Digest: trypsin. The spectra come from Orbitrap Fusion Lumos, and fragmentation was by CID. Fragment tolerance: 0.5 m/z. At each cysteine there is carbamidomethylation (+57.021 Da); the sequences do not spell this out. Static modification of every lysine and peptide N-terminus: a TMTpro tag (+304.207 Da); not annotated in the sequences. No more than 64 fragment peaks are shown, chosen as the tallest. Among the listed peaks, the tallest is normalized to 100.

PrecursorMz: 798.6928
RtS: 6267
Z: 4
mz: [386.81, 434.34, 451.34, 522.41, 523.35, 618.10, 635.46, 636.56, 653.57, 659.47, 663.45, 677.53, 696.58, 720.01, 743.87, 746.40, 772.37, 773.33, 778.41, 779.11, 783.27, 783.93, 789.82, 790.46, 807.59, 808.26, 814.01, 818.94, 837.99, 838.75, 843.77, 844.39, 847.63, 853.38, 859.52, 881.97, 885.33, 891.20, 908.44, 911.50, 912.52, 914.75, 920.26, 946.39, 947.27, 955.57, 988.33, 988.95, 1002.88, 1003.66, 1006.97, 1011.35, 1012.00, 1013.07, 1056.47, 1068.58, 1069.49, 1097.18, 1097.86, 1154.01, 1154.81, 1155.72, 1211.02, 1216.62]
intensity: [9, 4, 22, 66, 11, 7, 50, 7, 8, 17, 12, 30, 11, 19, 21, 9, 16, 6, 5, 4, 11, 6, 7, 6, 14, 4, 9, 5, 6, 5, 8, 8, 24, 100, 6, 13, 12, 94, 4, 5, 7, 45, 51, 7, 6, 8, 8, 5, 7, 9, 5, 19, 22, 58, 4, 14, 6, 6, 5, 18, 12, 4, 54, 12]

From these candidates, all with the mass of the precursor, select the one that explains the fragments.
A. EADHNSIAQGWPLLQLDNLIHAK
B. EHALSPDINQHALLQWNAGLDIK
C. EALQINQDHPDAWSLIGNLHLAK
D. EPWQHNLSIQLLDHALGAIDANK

Option C, EALQINQDHPDAWSLIGNLHLAK. Series b and y, matched ions: 14 for A, 10 for B, 30 for C and 8 for D.

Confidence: 99%
What each peak is: 386.81 y4^2, 451.34 y1, 522.41 y2, 523.35 y2+i, 635.46 y3, 636.56 y3+i, 659.47 y15^3, 677.53 b9^2, 746.40 b4, 783.27 b11^2, 814.01 y12^2, 818.94 b12^2, 853.38 b20^3, 859.52 b5, 914.75 b22^3, 920.26 y14^2, 955.57 b14^2 or b6-H2O, 1012.00 b15^2, 1068.58 b16^2, 1097.18 b17^2, 1154.01 b18^2, 1211.02 b19^2, 1216.62 b8